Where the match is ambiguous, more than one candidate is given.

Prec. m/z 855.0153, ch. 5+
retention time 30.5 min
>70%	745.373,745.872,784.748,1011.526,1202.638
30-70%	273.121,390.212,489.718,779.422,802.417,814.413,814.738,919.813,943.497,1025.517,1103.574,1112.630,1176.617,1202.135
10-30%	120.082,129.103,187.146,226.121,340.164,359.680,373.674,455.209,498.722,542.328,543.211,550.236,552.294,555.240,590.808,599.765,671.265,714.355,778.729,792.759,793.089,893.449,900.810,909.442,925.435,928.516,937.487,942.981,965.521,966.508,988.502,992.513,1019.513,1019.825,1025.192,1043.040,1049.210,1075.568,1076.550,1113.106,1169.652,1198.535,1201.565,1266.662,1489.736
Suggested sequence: HHQM(+15.99)PVYSMAPDNTDQPGVWQERPVEFLSVPEQLHR
Posterior probability: 60%
Observed mass: 4270.040 Da
Fragment ions: y20++ isotope 1202.638, y6 779.422, y26+++ isotope 1025.517, y20++ 1202.135, y6++ 390.212, b8-H2O++ 489.718, b8++ 498.722, b10 1198.535, b9-H2O++ 555.240, b10++ 599.765, immonium F 120.082, y8 965.521, y26+++ 1025.192, y17++ 1075.568, internal PDNTD 543.211, b6++ 373.674, internal PDNTDQ 671.265, b7++ 455.209

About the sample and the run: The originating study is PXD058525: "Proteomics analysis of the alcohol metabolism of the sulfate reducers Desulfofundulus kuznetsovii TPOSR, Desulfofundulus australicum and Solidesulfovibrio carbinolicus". Conditions of this sample: material: cells; genotype: wild type; treatment: electron donor: ethanol; dose: 20 mM; medium: sulfate basal medium with cobalt and vitamin B12; time: mid-exponential phase. enzyme=trypsin. Acquisition details: instrument Orbitrap Exploris 480, fragmentation HCD.